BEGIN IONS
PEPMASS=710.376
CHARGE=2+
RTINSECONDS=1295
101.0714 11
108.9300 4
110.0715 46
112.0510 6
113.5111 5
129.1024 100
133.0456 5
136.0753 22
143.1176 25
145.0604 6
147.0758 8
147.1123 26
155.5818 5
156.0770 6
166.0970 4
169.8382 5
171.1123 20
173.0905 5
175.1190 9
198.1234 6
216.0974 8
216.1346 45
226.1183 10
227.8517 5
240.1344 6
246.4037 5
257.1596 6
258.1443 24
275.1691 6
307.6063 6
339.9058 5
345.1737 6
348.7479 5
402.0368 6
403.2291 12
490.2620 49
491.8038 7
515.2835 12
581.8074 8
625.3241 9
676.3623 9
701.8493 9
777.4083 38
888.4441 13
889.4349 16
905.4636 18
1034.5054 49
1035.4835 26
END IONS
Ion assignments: 147.1123 (y1 +K), 275.1691 (y2 +Q), 403.2291 (y4 +GA), 490.2620 (y5 +S), 676.3623 (y7 +SV), 777.4083 (y8 +T), 905.4636 (y9 +Q), 1034.5054 (y10 +E), 581.8074 (y11^2+ +K), 625.3241 (y12^2+ +S), 171.1123 (b2 +GL), 258.1443 (b3 +S), 515.2835 (b5 +KE), 129.1024 (y1-H2O), 257.1596 (y2-H2O), 888.4441 (y9-NH3), 240.1344 (b3-H2O), 143.1176 (a2), 145.0604 (int SG), 198.1234 (int SK-H2O), 216.0974 (int SGA), 216.1346 (int SK), 345.1737 (int SKE), 101.0714 (imm Q)
Possible peptides:
* GLSKEQTSVSGAQK (confidence 0.99)
Modified residues: none | Calculated monoisotopic mass: 1418.7365 Da | Explained intensity: 69% | Backbone bonds with an ion: 10 of 13 | Cleavage: one end was not made by the enzyme | Order not fixed by the main ion series: G1-L2, S8-V9, G11-A12

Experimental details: The peptides come from proteins digested with trypsin. MS/MS acquired on Q Exactive HF.